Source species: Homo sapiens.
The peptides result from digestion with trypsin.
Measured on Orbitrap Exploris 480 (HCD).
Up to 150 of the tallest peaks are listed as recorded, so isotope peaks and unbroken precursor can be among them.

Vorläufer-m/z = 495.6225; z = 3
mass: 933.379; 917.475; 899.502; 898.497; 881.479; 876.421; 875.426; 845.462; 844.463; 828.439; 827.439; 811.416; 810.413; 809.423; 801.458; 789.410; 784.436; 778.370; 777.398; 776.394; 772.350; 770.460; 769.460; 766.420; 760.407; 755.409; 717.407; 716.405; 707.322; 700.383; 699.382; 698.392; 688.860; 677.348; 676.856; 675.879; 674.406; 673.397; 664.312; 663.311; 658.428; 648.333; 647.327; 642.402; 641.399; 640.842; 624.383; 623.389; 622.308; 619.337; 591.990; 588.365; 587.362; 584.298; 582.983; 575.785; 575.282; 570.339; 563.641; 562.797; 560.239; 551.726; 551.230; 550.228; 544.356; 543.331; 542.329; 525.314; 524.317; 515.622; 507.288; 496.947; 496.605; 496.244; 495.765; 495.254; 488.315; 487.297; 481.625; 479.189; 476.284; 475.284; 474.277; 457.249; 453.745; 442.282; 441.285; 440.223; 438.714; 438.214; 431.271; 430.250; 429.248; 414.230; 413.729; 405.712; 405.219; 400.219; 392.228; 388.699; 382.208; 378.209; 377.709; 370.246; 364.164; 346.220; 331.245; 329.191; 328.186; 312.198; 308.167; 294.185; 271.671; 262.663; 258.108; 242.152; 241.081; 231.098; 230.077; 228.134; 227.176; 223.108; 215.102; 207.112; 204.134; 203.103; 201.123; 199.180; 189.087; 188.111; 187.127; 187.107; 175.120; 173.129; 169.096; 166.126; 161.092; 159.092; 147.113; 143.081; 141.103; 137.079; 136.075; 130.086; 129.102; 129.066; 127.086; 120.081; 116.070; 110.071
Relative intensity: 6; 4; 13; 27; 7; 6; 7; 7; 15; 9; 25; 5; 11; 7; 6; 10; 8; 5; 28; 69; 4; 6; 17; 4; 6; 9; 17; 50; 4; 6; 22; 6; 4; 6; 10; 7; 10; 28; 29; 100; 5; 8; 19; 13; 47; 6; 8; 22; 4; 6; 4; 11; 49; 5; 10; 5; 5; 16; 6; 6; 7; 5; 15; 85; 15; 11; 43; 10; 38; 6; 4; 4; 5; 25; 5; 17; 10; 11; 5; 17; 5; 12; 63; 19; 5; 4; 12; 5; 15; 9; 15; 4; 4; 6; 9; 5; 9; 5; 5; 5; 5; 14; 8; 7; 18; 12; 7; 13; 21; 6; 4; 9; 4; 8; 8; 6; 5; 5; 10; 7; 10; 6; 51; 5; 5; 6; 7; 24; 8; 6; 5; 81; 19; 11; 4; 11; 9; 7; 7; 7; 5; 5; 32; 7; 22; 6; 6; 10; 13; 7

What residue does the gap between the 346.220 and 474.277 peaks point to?
The two peaks differ by 128.057; this matches glutamine (Q), residue mass 128.059.

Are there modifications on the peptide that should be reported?
Yes, carbamylation on K11.

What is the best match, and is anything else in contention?
KLQATVQELQK[Carbamyl]R
Probability: 0.90

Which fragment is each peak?
175.12 y1
262.66 b5-H2O^2
271.67 b5^2
294.19 y4^2
312.20 b6-H2O^2
346.22 y2
370.25 b3
400.22 internal-QATV
413.73 y6-H2O^2
414.23 y6-H2O^2+i
441.29 b4
457.25 y3-NH3
474.28 y3
475.28 y3+i
476.28 y3+2i
524.32 b5-H2O
542.33 b5
543.33 b5+i
570.34 y4-NH3
587.36 y4
588.37 y4+i
623.39 b6-H2O
641.40 b6
642.40 b6+i
698.39 y5-H2O
699.38 y5-NH3
700.38 y5-NH3+i
716.41 y5
717.41 y5+i
769.46 b7
770.46 b7+i
827.44 y6-NH3
828.44 y6-NH3+i
844.46 y6
845.46 y6+i
881.48 b8-NH3
898.50 b8
899.50 b8+i

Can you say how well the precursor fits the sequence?
We calculate m/z 495.6230, so the error is -0.9 ppm.